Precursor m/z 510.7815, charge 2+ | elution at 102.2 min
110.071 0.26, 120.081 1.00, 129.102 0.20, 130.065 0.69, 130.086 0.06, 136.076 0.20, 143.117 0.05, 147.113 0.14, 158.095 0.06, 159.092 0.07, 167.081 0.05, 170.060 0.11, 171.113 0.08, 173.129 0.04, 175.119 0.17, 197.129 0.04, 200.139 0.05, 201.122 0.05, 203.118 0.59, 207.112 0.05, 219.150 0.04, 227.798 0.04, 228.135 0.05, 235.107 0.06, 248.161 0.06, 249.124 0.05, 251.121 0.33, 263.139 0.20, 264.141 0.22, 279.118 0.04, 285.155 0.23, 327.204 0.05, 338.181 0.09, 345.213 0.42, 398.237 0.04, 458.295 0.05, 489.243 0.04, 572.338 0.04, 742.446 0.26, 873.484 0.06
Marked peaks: 120.081 (immonium F), 129.102 (y(1)-H2O), 130.086 (y(1)-NH3), 147.113 (y(1)), 248.161 (y(2)), 251.121 (a(2)), 279.118 (b(2)), 285.155 (int. GIN), 327.204 (y(3)-H2O), 345.213 (y(3)), 398.237 (int. GINI), 458.295 (y(4)), 572.338 (y(5)), 742.446 (y(7)), 873.484 (y(8))
Proposed peptides:
1) FMGINIPTK - 99%
Formula: C47H77N11O12S | Calculated monoisotopic mass: 1019.5474 Da | Matched intensity: 47% | Bonds covered: 7 of 8 | Species: Mus musculus | Precursor neutral mass: 1019.548 Da

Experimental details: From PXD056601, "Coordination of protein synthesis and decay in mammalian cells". Sample species: Mus musculus. enzyme=trypsin. Precursors were fragmented using HCD; instrument: Orbitrap Exploris 480.